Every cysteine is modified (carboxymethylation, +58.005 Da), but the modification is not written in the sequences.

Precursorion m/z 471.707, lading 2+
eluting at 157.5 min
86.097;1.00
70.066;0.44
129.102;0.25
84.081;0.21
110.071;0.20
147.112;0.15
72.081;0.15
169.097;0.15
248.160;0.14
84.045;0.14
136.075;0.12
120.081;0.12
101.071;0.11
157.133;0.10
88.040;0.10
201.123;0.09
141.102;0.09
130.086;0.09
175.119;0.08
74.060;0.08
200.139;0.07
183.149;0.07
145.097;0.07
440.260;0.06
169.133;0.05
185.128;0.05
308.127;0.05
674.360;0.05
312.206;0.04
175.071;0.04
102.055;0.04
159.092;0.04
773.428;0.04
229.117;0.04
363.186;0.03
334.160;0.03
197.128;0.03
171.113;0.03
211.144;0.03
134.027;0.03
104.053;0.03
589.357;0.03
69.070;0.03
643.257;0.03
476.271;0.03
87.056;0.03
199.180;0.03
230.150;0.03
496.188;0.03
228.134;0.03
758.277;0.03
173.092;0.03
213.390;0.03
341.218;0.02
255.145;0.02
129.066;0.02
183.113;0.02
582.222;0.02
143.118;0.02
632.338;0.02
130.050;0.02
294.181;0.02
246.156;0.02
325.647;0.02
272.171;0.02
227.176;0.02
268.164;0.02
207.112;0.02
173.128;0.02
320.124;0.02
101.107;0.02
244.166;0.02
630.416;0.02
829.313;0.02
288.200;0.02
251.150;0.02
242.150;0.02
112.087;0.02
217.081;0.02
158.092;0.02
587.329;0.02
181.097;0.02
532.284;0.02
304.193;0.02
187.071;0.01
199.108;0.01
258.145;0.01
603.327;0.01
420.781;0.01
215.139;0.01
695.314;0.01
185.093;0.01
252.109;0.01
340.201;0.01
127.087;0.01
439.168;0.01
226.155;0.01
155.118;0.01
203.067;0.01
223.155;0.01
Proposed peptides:
* IADFGMCK, probability 70%
* LADFGMCK, probability 30%
The I/L forms fit the peaks equally well.
Peak assignments, assuming the first: {"L/I immonium": 86.097, "y1-18": 129.102, "K-17 immonium": 84.081, "y1": 147.112, "F immonium": 120.081, "a2": 157.133, "D immonium": 88.040, "y1-17": 130.086, "b2": 185.128, "y2": 308.127, "M immonium": 104.053, "y5": 643.257, "y4": 496.188, "y6": 758.277, "internal-DFG": 320.124, "K immonium": 101.107, "y7": 829.313, "y3": 439.168}
Apparently also in the isolation window: DSNHQLQLLDTK [z=3] - b2 203.067, y2 248.160, y3 363.186, y4 476.271, b5 582.222, y5 589.357

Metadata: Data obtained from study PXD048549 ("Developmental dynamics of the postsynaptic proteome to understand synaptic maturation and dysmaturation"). The study covers Callithrix jacchus and Mus musculus. Recorded for this sample: health: normal; time: adult; extract: postsynaptic density fraction. Protease used: trypsin. The spectra come from Q Exactive HF-X, and fragmentation was by HCD.